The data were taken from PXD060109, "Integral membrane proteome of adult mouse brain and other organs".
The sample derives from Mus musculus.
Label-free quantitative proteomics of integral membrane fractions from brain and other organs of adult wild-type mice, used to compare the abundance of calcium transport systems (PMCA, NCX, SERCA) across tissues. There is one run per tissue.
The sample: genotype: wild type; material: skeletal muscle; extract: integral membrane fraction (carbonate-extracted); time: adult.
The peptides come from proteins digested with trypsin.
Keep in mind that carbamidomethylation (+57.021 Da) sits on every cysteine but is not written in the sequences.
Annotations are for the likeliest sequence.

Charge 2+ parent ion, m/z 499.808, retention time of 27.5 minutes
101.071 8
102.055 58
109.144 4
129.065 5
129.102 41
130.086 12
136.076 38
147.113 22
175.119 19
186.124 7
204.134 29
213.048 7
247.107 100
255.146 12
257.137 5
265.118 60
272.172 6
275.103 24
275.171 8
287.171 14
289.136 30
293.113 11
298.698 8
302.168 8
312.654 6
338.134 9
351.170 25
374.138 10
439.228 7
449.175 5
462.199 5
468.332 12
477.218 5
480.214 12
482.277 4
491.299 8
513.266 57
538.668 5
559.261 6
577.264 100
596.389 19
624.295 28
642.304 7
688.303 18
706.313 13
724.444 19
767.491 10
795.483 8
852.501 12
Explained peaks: y1 +K at 147.113, y2 +G at 204.134, y3 +A at 275.171, b4 at 468.332, b5 +Q at 596.389, b5^2 at 298.698, b6 +Q at 724.444, b7 +A at 795.483, b8 +G at 852.501, y1-H2O at 129.102, y1-NH3 at 130.086, y2-H2O at 186.124, a7 at 767.491, precursor-NH3^2 at 491.299, Q immonium at 101.071
Best candidate: RLVVQQAGK (confidence 99%)
Elemental formula: C43H79N15O12 | Protein: Obscurin (Obscn, A2AAJ9) | Organism: Mus musculus | Neutral mass: 997.601 Da